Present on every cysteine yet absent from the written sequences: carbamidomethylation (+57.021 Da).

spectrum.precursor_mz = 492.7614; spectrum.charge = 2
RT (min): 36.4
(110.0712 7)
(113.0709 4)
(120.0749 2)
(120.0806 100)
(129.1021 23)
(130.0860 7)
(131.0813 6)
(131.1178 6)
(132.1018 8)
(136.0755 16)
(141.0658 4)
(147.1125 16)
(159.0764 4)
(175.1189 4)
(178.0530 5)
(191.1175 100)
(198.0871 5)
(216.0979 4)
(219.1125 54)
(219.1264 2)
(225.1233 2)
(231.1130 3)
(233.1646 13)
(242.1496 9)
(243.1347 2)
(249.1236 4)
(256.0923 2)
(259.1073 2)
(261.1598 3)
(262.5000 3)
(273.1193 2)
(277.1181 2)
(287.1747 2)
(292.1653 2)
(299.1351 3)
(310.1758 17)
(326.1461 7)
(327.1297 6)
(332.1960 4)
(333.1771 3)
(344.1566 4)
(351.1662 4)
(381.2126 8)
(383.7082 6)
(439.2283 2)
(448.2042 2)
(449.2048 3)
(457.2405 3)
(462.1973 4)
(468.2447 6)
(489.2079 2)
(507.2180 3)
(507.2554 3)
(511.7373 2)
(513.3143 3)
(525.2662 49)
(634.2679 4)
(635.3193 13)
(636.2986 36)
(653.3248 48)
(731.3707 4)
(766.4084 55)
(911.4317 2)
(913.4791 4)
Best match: AFIQGSAYK 99%
Theoretical neutral mass: 983.5076 Da; Error: +0.6 ppm; Share of listed intensity explained: 85%; Cleavages seen: 8 of 8; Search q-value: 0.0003; Precursor neutral mass: 983.508 Da; Residues the ladder does not order: none
Peak labels: {"120.0806": "imm F", "129.1021": "y1-18", "130.0860": "y1-17", "131.0813": "internal SA-28", "136.0755": "imm Y", "141.0658": "internal SA-18", "147.1125": "y1", "159.0764": "internal SA", "191.1175": "a2", "198.0871": "internal GSA-18", "216.0979": "internal GSA", "219.1125": "b2", "233.1646": "internal FI-28", "242.1496": "internal IQ", "261.1598": "internal FI", "273.1193": "internal QGS", "292.1653": "y2-18", "310.1758": "y2", "332.1960": "b3", "344.1566": "internal QGSA", "381.2126": "y3", "383.7082": "y7(2+)", "457.2405": "y8(2+)", "468.2447": "y4", "507.2554": "y5-18", "525.2662": "y5", "635.3193": "y6-18", "636.2986": "y6-17", "653.3248": "y6", "766.4084": "y7", "913.4791": "y8"}

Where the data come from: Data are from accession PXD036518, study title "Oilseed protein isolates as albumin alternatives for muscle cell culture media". Recorded for this sample: organism: Brassica napus; material: rapeseed protein isolate; extract: alkaline extraction, acid precipitation, soluble at pH 7.2, ultrafiltration 3 kDa. The protease here was trypsin. Recorded with HCD fragmentation (instrument: Orbitrap Exploris 480).